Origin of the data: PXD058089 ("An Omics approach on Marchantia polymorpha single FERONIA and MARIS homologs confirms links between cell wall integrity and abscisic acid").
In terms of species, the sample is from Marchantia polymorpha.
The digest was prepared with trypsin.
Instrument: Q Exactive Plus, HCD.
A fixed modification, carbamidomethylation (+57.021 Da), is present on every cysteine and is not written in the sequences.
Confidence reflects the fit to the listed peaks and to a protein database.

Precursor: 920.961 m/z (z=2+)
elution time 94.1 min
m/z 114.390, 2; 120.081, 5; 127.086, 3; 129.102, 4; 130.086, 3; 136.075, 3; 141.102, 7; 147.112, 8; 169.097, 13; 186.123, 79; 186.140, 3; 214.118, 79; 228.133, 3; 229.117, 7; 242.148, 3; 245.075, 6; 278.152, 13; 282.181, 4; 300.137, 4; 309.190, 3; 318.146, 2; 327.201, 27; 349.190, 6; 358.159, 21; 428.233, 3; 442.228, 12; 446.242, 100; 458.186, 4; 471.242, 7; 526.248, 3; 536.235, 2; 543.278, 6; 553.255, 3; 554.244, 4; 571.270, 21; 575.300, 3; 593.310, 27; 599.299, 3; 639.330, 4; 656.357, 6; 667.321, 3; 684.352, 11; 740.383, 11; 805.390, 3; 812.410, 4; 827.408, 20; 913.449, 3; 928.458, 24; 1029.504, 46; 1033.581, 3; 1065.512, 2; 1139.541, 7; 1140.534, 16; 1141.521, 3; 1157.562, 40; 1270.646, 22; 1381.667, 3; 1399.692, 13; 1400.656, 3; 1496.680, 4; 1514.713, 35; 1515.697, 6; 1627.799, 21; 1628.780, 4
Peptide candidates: {"NVLDELQTTSFFPAMK": 0.99}
Modifications: none | Monoisotopic mass: 1839.9077 Da | Intensity explained: 91% | Protein: Uncharacterized protein (Mp_3g24700, A0AAF6B4F7) | Location: 208-223
Fragment ions: 147.112 is y1, 278.152 is y2, 349.190 is y3, 446.242 is y4, 593.310 is y5, 740.383 is y6, 827.408 is y7, 928.458 is y8, 1029.504 is y9, 1157.562 is y10, 1270.646 is y11, 1399.692 is y12, 1514.713 is y13, 1627.799 is y14, 214.118 is b2, 327.201 is b3, 442.228 is b4, 571.270 is b5, 684.352 is b6, 812.410 is b7, 129.102 is y1-H2O, 130.086 is y1-NH3, 428.233 is y4-H2O, 1140.534 is y10-NH3, 1381.667 is y12-H2O, 805.390 is y14-H2O++, 309.190 is b3-H2O, 553.255 is b5-H2O, 554.244 is b5-NH3, 667.321 is b6-NH3, 186.123 is a2, 543.278 is a5, 656.357 is a6, 141.102 is internal-PA-CO, 169.097 is internal-PA, 229.117 is internal-LD, 242.148 is internal-LQ, 245.075 is internal-DE, 300.137 is internal-PAM, 358.159 is internal-LDE, 471.242 is internal-LDEL, 120.081 is Imm-F